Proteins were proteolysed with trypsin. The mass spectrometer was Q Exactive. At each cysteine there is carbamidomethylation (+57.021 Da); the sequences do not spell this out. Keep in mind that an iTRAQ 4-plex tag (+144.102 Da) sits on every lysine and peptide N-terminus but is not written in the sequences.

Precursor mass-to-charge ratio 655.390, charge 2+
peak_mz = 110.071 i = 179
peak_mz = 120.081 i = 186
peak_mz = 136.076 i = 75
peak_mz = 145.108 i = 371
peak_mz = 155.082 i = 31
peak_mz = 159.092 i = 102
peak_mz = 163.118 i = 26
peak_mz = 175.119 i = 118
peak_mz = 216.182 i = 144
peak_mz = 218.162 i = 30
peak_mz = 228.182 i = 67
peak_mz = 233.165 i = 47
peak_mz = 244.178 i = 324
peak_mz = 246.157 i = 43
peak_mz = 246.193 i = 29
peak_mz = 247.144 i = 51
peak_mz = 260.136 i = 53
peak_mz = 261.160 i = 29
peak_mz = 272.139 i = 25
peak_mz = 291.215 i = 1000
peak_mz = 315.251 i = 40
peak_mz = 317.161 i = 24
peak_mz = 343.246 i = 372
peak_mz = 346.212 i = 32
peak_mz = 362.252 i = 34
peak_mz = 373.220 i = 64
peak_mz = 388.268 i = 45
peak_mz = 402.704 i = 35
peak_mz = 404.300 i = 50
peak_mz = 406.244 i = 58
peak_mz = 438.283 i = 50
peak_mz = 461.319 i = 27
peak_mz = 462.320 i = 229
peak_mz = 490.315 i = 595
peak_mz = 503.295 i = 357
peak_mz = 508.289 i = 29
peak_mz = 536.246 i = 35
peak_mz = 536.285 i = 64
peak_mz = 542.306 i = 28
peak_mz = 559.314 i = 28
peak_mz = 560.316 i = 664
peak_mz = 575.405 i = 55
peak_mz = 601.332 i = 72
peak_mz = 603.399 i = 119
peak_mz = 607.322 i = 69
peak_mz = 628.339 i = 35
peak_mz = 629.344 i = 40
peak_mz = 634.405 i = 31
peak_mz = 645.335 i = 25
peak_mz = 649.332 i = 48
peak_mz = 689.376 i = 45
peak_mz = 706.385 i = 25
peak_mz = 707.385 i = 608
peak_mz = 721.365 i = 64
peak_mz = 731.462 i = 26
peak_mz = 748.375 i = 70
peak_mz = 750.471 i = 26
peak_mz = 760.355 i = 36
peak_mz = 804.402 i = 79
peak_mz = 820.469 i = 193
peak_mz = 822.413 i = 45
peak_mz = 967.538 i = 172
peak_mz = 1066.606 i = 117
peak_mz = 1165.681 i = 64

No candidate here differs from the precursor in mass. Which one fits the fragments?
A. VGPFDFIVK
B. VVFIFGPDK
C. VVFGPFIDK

Option B. Per candidate, the matched b and y ions number 3 for A, 13 for B and 8 for C.

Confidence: secure, 99%
Identified fragments: 291.215 y1, 560.316 y4, 707.385 y5, 490.315 b3, 343.246 b2, 145.108 cleaved tag, 503.295 y3, 244.178 b1, 462.320 a3, 820.469 y6, 120.081 imm F, 967.538 y7, 216.182 a1, 603.399 b4, 1066.606 y8, 406.244 y2, 575.405 a4, 247.144 int. VF, 233.165 int. FI-CO, 689.376 y5-H2O, 315.251 a2, 155.082 int. GP, 261.160 int. FI, 542.306 y4-H2O, 750.471 b5